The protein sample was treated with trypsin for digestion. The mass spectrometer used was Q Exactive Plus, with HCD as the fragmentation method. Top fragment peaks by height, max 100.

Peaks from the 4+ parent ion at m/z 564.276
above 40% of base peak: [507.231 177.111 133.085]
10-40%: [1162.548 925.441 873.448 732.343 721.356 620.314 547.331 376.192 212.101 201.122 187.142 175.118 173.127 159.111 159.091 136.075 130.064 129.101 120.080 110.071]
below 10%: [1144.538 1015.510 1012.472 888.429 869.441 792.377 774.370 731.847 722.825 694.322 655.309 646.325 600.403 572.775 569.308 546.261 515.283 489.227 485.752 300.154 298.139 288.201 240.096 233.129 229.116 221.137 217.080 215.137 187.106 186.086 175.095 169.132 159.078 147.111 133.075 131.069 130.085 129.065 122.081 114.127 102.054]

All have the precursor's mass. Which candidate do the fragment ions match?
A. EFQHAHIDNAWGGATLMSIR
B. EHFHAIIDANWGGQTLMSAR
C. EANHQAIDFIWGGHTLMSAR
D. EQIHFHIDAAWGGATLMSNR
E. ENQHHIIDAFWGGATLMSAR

Answer: D

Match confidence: 99%
Fragment annotation:
a(1)	102.054
imm(H)	110.071
imm(F)	120.080
GA internal	129.065
imm(W)	159.091
y(1)	175.118
GGA internal	186.086
TL-28 internal	187.142
ID-28 internal	201.122
TL internal	215.137
ID internal	229.116
b(2)-18	240.096
IDA internal	300.154
y(3)	376.192
y(4)-18	489.227
y(4)	507.231
b(9)^2+	546.261
b(10)-18^2+	572.775
y(5)	620.314
b(5)	655.309
b(12)-18^2+	694.322
y(6)	721.356
b(13)-18^2+	722.825
b(13)^2+	731.847
b(6)-18	774.370
b(6)	792.377
b(7)-17	888.429
b(10)-18	1144.538
b(10)	1162.548